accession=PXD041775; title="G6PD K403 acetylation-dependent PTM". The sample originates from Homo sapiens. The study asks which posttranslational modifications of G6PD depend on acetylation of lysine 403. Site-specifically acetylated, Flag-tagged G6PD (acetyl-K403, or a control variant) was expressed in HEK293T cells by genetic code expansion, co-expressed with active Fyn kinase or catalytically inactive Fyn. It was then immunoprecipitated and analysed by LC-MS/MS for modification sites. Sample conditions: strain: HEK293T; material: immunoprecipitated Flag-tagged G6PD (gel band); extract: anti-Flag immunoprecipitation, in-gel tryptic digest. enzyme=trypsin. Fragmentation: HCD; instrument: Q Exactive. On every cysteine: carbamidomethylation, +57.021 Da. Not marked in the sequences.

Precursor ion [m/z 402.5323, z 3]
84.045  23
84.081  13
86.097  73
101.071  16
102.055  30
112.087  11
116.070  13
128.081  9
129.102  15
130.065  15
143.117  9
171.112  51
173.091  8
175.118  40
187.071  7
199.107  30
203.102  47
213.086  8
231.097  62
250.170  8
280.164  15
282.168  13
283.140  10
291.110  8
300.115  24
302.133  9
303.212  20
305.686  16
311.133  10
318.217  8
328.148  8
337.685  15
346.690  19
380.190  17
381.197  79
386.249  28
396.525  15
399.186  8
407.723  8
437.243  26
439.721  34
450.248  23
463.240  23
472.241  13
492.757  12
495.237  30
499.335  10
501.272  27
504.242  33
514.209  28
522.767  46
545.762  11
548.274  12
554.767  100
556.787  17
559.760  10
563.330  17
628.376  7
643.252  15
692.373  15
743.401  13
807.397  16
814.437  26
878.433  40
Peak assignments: y1+ +R = 175.118, y2+ +K = 303.212, y3+ +M[+15.9949] = 450.248, y4+ +L = 563.330, y4++ = 282.168, y5+ +E = 692.373, y5++ = 346.690, y6+ +D = 807.397, y7+ +A = 878.433, y7++ = 439.721, y8++ +E = 504.242, y9++ +T = 554.767, b2+ +PT = 199.107, b3+ +E = 328.148, b4+ +A = 399.186, b5+ +D = 514.209, b6+ +E = 643.252, y3-CH4SO+ = 386.249, y4-CH4SO+ = 499.335, y4-CH4SO++ = 250.170, y5-CH4SO+ = 628.376, y5-H2O++ = 337.685, y6-CH4SO+ = 743.401, y7-CH4SO+ = 814.437, y7-CH4SO++ = 407.723, y8-CH4SO++ = 472.241, y8-H2O++ = 495.237, y9-CH4SO++ = 522.767, y9-H2O++ = 545.762, a2+ = 171.112, precursor-CH4SO+++ = 381.197, precursor-H2O+++ = 396.525, internal AD = 187.071, internal TE-CO = 203.102, internal TE-H2O = 213.086, internal TE = 231.097, internal TEA = 302.133, imm. E-H2O = 84.045, imm. K-NH3 = 84.081, imm. L/I = 86.097, imm. E = 102.055, imm. R-NH3 = 112.087
Leading candidate: PTEADELM[+15.9949]KR (confidence 99%)
Mods: oxidation on M8 | Elemental formula: C49H84N14O19S | Precursor mass error: -0.6 ppm | Matched intensity: 78% | Bond coverage: 9 of 9 | Source protein: Glucose-6-phosphate 1-dehydrogenase (G6PD, P11413) | Protein positions: 489-498 | Protein's organism: Homo sapiens | Peptide ends: one end was not made by the enzyme